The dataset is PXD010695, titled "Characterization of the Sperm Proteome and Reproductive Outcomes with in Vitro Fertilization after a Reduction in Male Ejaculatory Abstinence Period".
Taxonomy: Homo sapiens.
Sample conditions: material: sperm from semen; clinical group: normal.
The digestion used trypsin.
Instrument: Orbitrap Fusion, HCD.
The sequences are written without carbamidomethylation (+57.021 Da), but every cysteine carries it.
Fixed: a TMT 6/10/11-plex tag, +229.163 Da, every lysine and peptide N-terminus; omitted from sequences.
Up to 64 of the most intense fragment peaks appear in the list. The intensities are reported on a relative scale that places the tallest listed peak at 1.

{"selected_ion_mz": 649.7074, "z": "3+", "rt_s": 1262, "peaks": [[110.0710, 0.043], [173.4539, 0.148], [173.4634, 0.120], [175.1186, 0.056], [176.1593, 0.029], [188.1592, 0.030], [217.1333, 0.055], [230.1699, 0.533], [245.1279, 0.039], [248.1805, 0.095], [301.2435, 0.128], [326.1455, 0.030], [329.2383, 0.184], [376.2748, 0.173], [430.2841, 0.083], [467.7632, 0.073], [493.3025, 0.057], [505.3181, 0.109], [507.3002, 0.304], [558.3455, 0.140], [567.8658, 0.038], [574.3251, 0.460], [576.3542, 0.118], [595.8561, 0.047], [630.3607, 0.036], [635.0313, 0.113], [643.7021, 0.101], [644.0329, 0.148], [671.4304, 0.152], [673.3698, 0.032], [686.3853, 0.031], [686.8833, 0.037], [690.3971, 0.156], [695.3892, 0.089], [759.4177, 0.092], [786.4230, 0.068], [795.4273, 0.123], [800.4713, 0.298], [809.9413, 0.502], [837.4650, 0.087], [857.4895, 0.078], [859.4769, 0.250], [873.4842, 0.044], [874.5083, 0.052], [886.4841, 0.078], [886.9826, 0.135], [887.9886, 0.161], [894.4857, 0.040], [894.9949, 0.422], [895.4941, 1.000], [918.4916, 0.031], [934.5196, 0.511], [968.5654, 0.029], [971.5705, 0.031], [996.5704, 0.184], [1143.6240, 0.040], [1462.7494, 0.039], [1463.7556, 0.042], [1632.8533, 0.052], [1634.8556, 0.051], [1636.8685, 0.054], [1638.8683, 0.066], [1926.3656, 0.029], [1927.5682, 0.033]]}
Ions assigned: {"internal-PF-CO": 217.13, "tag ion": 230.17, "internal-PF": 245.13, "a1": 301.24, "b1": 329.24, "y1": 376.27, "b2": 430.28, "y6^2+": 467.76, "y2": 505.32, "b7^2+": 507.30, "b3": 558.35, "y8^2+": 574.33, "y3": 576.35, "parent-H2O^3+": 643.70, "parent-NH3^3+": 644.03, "b4": 671.43, "y4-NH3": 673.37, "b10^2+": 686.39, "b10^2+ 13C": 686.88, "y4": 690.40, "y10^2+": 695.39, "y11^2+": 759.42, "b12^2+": 786.42, "b5": 800.47, "y12^2+": 809.94, "y5": 837.47, "b6": 857.49, "y6": 934.52, "b7-NH3": 996.57}
Rank 1: VTQLEGRPFNAEK
ID confidence: 99%
Modifications: only the fixed ones; Elemental formula: C81[13C]8H145N21[15N]2O25; Calculated mass: 1946.0991 Da; Precursor error: +0.6 ppm; Bonds covered: 12 of 12; Protein match: Serine protease 55 (PRSS55, Q6UWB4); Residues the ladder does not order: none